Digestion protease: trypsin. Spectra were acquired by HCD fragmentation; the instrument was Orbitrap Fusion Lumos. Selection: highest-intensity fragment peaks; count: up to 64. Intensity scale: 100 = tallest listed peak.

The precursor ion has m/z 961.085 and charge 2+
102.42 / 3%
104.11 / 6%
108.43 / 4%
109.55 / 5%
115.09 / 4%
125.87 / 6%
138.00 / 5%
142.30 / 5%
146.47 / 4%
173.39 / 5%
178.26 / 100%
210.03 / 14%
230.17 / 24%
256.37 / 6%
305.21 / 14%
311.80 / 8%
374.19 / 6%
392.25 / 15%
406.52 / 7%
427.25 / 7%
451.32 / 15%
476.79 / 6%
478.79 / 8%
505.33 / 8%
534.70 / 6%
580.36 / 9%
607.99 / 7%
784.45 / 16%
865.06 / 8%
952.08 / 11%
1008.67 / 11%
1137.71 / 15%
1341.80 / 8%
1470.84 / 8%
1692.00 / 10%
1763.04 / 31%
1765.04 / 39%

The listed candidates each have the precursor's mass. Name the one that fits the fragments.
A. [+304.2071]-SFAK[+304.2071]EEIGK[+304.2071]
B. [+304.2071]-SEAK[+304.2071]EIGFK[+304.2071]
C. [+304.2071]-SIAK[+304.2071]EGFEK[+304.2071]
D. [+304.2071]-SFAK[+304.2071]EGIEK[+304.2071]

Answer: C

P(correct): 0.99
Peak identities: 784.45 is y4 | 451.32 is y1 | 1137.71 is b5 | 392.25 is b1 | 305.21 is intact tag | 952.08 is precursor-H2O²⁺ | 1008.67 is b4 | 580.36 is y2 | 1470.84 is b8 | 1341.80 is b7 | 505.33 is b2